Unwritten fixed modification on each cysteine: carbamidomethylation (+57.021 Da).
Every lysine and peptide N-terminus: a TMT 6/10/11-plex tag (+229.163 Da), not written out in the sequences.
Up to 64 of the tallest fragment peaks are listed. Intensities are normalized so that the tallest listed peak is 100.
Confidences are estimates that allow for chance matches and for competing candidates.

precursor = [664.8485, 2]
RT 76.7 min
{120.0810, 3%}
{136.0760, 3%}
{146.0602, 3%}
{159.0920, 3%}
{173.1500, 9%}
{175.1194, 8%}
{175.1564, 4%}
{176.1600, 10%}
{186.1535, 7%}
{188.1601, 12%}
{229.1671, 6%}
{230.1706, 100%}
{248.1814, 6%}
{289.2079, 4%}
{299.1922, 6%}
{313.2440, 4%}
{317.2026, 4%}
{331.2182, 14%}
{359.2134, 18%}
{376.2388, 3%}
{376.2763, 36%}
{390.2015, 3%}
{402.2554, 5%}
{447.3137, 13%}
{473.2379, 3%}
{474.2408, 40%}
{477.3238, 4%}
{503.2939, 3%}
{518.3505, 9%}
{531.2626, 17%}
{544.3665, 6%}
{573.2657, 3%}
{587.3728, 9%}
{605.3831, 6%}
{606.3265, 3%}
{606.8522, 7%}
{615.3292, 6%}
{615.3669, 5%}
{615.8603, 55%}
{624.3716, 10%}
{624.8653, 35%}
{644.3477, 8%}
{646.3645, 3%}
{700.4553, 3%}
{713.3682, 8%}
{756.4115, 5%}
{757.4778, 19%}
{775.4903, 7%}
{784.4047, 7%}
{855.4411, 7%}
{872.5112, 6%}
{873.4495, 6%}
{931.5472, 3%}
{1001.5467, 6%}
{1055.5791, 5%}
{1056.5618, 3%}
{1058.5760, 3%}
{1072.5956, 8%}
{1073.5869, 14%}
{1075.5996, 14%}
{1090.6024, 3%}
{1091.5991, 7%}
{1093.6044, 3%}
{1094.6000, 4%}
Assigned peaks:
230.1706 → tag ion
615.8603 → p-H3PO4^2+
474.2408 → b2
376.2763 → y1
757.4778 → y6-H3PO4
359.2134 → b1
531.2626 → b3
331.2182 → a1
447.3137 → y2
518.3505 → y3
587.3728 → y4-H3PO4
713.3682 → b5-H3PO4
644.3477 → b4
784.4047 → b6-H3PO4
872.5112 → y7-H3PO4
700.4553 → y5-H3PO4
Top hit: EDGIS(ph)AAK
Estimated probability: 0.99
Close rivals: nothing close
Calculated monoisotopic mass: 1327.6790 Da
Error: +2.6 ppm
Bonds covered: 7 of 7
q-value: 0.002
Observed mass: 1327.682 Da
Order not shown by the fragments: none

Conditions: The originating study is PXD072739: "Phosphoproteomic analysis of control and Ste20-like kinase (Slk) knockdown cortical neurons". Sample species: Mus musculus. The sample: material: cultured cortical neurons; time: 14-15 days in vitro; medium: Basal Medium Eagle with B-27, FBS, glucose, L-glutamine; extract: phosphopeptide enrichment; mixed conditions: control vector (channels 126-128C) and Slk knockdown shRNA (channels 129N-131). For digestion, trypsin was used. The spectra come from Q Exactive, and fragmentation was by HCD.